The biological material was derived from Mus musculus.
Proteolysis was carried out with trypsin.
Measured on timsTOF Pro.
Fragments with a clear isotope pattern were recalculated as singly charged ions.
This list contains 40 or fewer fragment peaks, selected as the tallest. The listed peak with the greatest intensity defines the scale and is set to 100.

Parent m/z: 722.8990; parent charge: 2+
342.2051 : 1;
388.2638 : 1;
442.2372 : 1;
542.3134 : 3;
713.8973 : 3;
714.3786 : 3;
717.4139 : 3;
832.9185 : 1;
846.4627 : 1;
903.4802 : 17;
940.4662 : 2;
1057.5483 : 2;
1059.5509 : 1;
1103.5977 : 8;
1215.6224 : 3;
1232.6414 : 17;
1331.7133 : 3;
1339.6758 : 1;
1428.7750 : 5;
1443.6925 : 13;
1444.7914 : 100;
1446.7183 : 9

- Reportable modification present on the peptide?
  Yes. Mods: lactylation on K4.

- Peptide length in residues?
  12 amino acid residues.

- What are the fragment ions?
  717.4139 is y_6; 846.4627 is y_7 +E; 903.4802 is y_8 +G; 1103.5977 is y_9 +K(lac); 1232.6414 is y_10 +E; 1331.7133 is y_11 +V; 342.2051 is b_3 +LVE; 542.3134 is b_4 +K(lac); 1057.5483 is b_9; 1215.6224 is y_10-NH3; 713.8973 is prec-H2O^2+; 714.3786 is prec-NH3^2+; 1444.7914 is prec

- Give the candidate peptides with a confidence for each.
  LVEK(lac)GETDLIQK - 90%

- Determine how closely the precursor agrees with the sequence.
  Against the calculated m/z of 722.8983, the error is +0.9 ppm.